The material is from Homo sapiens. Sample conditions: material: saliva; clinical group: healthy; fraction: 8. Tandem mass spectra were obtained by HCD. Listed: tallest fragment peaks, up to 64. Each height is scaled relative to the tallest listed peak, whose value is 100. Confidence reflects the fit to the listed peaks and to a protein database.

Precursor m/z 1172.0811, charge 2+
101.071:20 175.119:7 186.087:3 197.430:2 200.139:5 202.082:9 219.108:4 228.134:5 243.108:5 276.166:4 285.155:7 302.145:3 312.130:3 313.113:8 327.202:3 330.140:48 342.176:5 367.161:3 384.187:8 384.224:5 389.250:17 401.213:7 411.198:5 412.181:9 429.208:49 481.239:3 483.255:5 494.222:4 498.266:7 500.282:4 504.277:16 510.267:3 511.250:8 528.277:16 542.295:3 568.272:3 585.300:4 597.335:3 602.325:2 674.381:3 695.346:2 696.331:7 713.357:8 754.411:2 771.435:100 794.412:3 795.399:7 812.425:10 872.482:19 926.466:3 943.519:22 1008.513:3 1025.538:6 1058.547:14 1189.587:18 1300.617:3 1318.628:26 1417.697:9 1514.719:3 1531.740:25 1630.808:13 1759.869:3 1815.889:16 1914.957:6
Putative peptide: SNQVVGQVNVEMDATPGIDLTR
Est. probability: 99%
Mods: none | Formula: C97H163N29O36S | Calculated monoisotopic mass: 2342.1536 Da | Share of listed intensity explained: 93% | Backbone bonds with an ion: 19 of 21 | Measured neutral mass: 2342.148 Da | Order taken from the database: S1-N2, G17-I18
Ions assigned: [(101.071, "imm(Q)"), (175.119, "y1"), (186.087, "internal GQ"), (200.139, "internal QV-CO"), (202.082, "b2"), (228.134, "internal QV"), (243.108, "internal NQ"), (276.166, "y2"), (285.155, "internal VGQ"), (302.145, "a3"), (312.130, "b3-H2O"), (313.113, "b3-NH3"), (327.202, "internal QVV"), (330.140, "b3"), (342.176, "internal NQV"), (384.224, "internal QVVG"), (389.250, "y3"), (401.213, "a4"), (411.198, "b4-H2O"), (412.181, "b4-NH3"), (429.208, "b4"), (500.282, "a5"), (504.277, "y4"), (510.267, "b5-H2O"), (511.250, "b5-NH3"), (528.277, "b5"), (568.272, "b6-NH3"), (585.300, "b6"), (674.381, "y6"), (695.346, "b7-H2O"), (696.331, "b7-NH3"), (713.357, "b7"), (754.411, "y7-NH3"), (771.435, "y7"), (794.412, "b8-H2O"), (795.399, "b8-NH3"), (812.425, "b8"), (872.482, "y8"), (926.466, "b9"), (943.519, "y9"), (1008.513, "b10-NH3"), (1025.538, "b10"), (1058.547, "y10"), (1189.587, "y11"), (1300.617, "y12-H2O"), (1318.628, "y12"), (1417.697, "y13"), (1514.719, "y14-NH3"), (1531.740, "y14"), (1630.808, "y15"), (1815.889, "y17"), (1914.957, "y18")]